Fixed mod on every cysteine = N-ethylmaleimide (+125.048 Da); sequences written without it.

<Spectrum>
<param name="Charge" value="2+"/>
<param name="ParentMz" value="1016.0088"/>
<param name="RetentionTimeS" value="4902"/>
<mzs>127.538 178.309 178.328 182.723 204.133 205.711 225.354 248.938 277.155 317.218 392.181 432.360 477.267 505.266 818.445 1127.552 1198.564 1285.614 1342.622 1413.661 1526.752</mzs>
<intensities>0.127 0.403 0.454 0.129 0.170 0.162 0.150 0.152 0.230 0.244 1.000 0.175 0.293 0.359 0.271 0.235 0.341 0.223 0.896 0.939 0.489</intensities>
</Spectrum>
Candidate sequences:
  LYDILAGSANMESSYVLGK 99%
Elemental formula: C90H143N21O30S | Monoisotopic mass: 2030.0030 Da | Matched intensity: 73% | Residues the ladder does not order: L1-Y2, N10-V16, G18-K19
What each peak is: 204.133 is y2, 277.155 is b2, 317.218 is y3, 392.181 is b3, 477.267 is a4, 505.266 is b4, 1127.552 is y10, 1198.564 is y11, 1285.614 is y12, 1342.622 is y13, 1413.661 is y14, 1526.752 is y15

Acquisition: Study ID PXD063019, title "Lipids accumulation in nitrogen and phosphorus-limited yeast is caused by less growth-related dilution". The study's record names Yarrowia lipolytica and Rhodotorula toruloides. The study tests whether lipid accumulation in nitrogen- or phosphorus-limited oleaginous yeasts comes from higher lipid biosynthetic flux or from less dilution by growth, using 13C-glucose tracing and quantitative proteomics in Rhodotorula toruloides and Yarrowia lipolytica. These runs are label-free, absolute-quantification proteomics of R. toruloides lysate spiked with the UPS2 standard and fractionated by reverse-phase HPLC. Sample details: strain: IFO0880; material: cells; method: label-free data-dependent acquisition, Orbitrap Fusion Lumos. The protease used was trypsin. Fragmentation was done with HCD.